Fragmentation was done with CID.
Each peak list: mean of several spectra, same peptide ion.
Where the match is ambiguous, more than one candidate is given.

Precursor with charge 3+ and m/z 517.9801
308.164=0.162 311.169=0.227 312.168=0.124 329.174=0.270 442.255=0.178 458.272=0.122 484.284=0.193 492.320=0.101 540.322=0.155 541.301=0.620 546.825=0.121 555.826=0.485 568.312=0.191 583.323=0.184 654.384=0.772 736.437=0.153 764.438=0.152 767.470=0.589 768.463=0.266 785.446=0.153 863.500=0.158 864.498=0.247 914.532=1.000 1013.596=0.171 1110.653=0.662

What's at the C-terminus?
The residue is lysine (K).

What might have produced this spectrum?
* LTNIPVFLIGHVTK - very high

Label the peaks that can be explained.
{"484.284": "y4", "541.301": "y5", "654.384": "y6", "767.470": "y7", "914.532": "y8", "1013.596": "y9", "1110.653": "y10", "555.826": "y10++", "329.174": "b3", "442.255": "b4", "785.446": "b7", "546.825": "y10-H2O++", "311.169": "b3-H2O", "308.164": "int IGH", "768.463": "y7 isotope"}

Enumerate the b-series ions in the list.
b3, b4 and b7.